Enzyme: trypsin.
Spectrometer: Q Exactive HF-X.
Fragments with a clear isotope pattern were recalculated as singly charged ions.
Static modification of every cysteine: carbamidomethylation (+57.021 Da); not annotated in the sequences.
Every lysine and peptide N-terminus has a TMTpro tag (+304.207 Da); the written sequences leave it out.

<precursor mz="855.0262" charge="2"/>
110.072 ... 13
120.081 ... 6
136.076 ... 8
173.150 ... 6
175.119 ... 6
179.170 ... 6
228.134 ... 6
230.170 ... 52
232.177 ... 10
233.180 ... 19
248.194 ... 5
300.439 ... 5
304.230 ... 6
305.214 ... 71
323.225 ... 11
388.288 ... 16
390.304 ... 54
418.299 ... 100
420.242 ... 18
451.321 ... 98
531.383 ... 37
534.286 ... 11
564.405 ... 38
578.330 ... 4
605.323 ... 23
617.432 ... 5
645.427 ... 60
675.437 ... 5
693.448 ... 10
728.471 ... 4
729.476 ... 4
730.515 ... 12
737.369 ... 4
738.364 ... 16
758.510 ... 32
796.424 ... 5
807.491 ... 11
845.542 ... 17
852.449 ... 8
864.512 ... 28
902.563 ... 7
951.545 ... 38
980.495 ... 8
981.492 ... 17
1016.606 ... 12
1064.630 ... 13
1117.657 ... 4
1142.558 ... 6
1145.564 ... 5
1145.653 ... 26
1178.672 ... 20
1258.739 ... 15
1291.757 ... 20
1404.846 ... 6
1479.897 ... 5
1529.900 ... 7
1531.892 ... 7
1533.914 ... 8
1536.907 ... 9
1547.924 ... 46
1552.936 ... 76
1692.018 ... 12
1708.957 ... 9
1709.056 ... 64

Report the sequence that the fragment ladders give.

With a charge of 2+, the precursor at m/z 855.0262 amounts to 1708.038 Da as a neutral molecule.

y series, read from the C-terminus, beginning at water plus a proton (19.018):
y1 451.321: +432.303 = K(+304.21)
y2 564.405: +113.084 = L/I
y3 693.448: +129.043 = E
y4 807.491: +114.043 = N
y5 864.512: +57.021 = G
y6 951.545: +87.033 = S
y7 1064.630: +113.085 = L/I
y8 1178.672: +114.042 = N
y9 1291.757: +113.085 = L/I
Subtract the last y ion from the whole peptide (MH+): 417.29 = L/I with the terminal +304.21

Reading from the N-terminal end, the b series starts at a proton (1.007):
b1 418.299: +417.292 = L/I with the terminal +304.21
b2 531.383: +113.084 = L/I
b3 645.427: +114.044 = N
b4 758.510: +113.083 = L/I
b5 845.542: +87.032 = S
b6 902.563: +57.021 = G
b7 1016.606: +114.043 = N
b8 1145.653: +129.047 = E
b9 1258.739: +113.086 = L/I
Whole peptide (MH+, less water) minus the last b ion: 432.30 = K(+304.21)

Record: peptide ILNLSGNELK, matched; mass 1708.038 Da, calculated. The ladders do not distinguish L from I.

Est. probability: 99%
Peaks accounted for: 451.32 y1 | 564.41 y2 | 693.45 y3 | 807.49 y4 | 864.51 y5 | 951.55 y6 | 1064.63 y7 | 1178.67 y8 | 1291.76 y9 | 418.30 b1 | 531.38 b2 | 645.43 b3 | 758.51 b4 | 845.54 b5 | 902.56 b6 | 1016.61 b7 | 1145.65 b8 | 1258.74 b9 | 675.44 y3-H2O | 390.30 a1 | 617.43 a3 | 730.52 a4 | 1117.66 a8 | 1709.06 parent | 228.13 int LN | 305.21 intact tag